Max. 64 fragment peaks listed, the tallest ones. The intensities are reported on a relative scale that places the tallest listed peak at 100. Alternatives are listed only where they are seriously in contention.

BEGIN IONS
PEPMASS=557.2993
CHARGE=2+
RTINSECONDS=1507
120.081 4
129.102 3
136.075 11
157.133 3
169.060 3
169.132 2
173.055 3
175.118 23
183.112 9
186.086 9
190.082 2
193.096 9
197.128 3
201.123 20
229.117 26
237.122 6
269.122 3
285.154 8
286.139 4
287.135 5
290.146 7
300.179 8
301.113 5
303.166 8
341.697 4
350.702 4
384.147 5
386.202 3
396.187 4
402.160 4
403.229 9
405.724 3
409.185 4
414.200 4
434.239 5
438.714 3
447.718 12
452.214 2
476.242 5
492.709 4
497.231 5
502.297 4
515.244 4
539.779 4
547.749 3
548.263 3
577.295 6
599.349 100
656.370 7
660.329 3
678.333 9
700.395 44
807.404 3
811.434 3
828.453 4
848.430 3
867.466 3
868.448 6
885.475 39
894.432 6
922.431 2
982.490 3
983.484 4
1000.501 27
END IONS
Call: LDGQTPVLDR
How sure: very strong, 99%
Chemical formula: C47H80N14O17; Monoisotopic mass: 1112.5826 Da; Precursor error: +1.3 ppm; Bond coverage: 9 of 9; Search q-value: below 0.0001; Protein: SWI/SNF-related matrix-associated actin-dependent regulator of chromatin subfamily A containing DEAD/H box 1 homolog (smrd-1, G5EDG2)
Ions assigned: {"599.349": "y5", "700.395": "y6", "885.475": "y8", "1000.501": "y9", "229.117": "b2", "175.118": "y1", "201.123": "a2", "186.086": "internal-GQ", "403.229": "y3", "300.179": "y5^2", "290.146": "y2", "868.448": "y8-NH3", "301.113": "internal-DGQ", "497.231": "b5-H2O", "434.239": "y8-H2O^2", "287.135": "internal-GQT", "414.200": "b4", "286.139": "b3", "402.160": "internal-DGQT", "828.453": "y7", "502.297": "y4", "983.484": "y9-NH3", "350.702": "y6^2", "341.697": "y6-H2O^2", "515.244": "b5", "396.187": "b4-H2O", "405.724": "y7-H2O^2", "386.202": "y3-NH3", "982.490": "y9-H2O", "867.466": "y8-H2O", "811.434": "y7-NH3", "197.128": "internal-PV", "269.122": "internal-GQT-H2O", "173.055": "internal-DG", "169.132": "internal-PV-CO"}

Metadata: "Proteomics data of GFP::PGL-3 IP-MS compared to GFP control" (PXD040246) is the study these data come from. Sample: Caenorhabditis elegans. Conditions of this sample: material: embryos; treatment: heat stress (26 °C); extract: GFP-Trap immunoprecipitation. Proteins were cut into peptides with trypsin. The instrument was Orbitrap Exploris 480, and the fragmentation method was HCD.